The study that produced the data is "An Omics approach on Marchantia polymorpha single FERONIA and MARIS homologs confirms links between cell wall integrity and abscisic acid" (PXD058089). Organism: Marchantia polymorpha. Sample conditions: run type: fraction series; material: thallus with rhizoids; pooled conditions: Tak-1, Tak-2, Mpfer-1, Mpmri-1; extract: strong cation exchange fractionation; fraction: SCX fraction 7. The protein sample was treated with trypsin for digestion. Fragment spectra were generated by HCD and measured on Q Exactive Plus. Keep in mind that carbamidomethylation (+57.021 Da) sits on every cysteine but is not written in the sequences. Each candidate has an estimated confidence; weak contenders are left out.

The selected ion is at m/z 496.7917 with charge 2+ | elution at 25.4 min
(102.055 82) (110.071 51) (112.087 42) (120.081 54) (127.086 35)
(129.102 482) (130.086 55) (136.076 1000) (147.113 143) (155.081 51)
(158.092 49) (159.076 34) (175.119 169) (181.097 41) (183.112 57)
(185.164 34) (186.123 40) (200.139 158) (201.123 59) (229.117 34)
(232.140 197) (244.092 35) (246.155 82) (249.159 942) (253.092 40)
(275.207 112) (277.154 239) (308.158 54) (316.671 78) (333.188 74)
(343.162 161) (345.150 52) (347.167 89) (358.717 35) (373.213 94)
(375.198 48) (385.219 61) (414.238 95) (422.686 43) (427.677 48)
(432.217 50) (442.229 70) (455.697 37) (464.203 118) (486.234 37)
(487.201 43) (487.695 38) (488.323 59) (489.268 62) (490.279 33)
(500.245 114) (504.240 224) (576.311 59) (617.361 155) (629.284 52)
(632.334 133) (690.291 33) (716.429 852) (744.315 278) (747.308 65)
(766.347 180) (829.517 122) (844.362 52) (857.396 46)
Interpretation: YIVENVKK (almost certain)
Monoisotopic mass: 991.5702 Da | Error: -1.4 ppm | Matched intensity: 57% | Cleavages seen: 6 of 7 | Precursor neutral mass: 991.569 Da
Fragment assignments: y1 147.113; y2 275.207; y4 488.323; y5 617.361; y6 716.429; y6++ 358.717; y7 829.517; b2 277.154; y1-H2O 129.102; y1-NH3 130.086; a2 249.159; int. VE-CO 201.123; int. VE 229.117; int. EN 244.092; int. VEN 343.162; int. VENV 442.229; E immonium 102.055; Y immonium 136.076
Probably mixed in: RLDNEDIKEEAR (3+, m/z 496.59): y1 175.119; y2 246.155; y3 375.198; b3 385.219; y4 504.240; y5 632.334